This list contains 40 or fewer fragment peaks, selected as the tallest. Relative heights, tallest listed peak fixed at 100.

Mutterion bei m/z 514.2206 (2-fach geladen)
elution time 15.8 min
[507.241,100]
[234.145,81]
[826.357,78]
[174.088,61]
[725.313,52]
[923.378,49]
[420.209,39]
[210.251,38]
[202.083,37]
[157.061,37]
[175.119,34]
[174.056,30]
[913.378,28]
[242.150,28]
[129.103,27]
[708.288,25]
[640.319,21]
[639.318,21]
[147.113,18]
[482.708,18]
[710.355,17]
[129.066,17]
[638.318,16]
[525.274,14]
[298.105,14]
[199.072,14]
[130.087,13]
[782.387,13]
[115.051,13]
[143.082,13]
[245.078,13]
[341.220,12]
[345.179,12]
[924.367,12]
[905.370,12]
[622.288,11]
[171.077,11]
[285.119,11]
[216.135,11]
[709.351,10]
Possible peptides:
#1 NSTW[+31.9898]SGESK | 90%
Modifications: dioxidation on W4; Elemental formula: C41H62N12O19; Monoisotopic mass: 1026.4254 Da; Precursor error: +1.2 ppm; Cleavages seen: 6 of 8; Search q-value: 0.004; Source protein: Nucleolin (NCL, P19338); Residues whose order the peaks leave open: N1-S2, G6-E7
Marked peaks: y1-H2O = 129.103, y1-NH3 = 130.087, y1 = 147.113, a2 = 174.088, b2 = 202.083, y2-H2O = 216.135, y2 = 234.145, b3-H2O = 285.119, y3-H2O = 345.179, y4 = 420.209, y5 = 507.241, y6-NH3 = 708.288, y6 = 725.313, y7 = 826.357

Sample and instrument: This sample is of Homo sapiens origin. Peptides were produced with trypsin as the protease. Instrument: LTQ Orbitrap; fragmentation: HCD.